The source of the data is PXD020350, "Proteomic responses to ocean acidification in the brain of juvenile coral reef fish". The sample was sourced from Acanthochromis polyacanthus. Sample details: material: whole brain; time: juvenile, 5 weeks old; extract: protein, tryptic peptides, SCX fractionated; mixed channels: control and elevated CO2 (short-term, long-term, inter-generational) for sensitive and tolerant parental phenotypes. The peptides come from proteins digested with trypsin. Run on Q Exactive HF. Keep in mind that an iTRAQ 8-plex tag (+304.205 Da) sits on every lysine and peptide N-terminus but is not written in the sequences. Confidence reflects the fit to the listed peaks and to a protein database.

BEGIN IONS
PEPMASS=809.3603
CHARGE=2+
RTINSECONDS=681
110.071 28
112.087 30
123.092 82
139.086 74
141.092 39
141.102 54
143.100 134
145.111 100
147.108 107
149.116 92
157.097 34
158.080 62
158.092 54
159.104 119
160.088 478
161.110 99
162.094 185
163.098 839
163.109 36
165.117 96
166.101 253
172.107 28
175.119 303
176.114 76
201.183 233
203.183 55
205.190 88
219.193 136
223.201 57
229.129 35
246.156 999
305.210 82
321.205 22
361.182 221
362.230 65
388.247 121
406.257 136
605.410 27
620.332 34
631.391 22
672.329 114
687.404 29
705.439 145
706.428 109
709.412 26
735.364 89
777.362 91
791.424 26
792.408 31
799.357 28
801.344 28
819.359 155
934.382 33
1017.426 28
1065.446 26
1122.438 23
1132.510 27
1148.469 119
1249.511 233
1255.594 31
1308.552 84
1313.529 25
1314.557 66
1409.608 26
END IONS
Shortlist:
1. TMM(ox)DQNTDDAR [fair, 65%]
2. TM(ox)MDQNTDDAR [speculative, 35%]
Same sequence; the site is what is uncertain.
Protein: Apolipoprotein Eb (A0A3Q1F5C2)
Taxon: Acanthochromis polyacanthus
Neutral mass: 1616.706 Da
Fragment assignments, assuming the first:
| m/z | ion |
|---|---|
| 112.087 | imm. R-NH3 |
| 158.092 | y1-NH3 |
| 175.119 | y1 |
| 229.129 | y2-NH3 |
| 246.156 | y2 |
| 305.210 | whole tag |
| 361.182 | y3 |
| 406.257 | b1 |
| 620.332 | b3-CH4SO |
| 735.364 | b4-CH4SO |
| 777.362 | prec-CH4SO^2 |
| 799.357 | b4 |
| 801.344 | y7-H2O |
| 819.359 | y7 |
| 934.382 | y8 |
| 1017.426 | y9-CH4SO |
| 1148.469 | y10-CH4SO |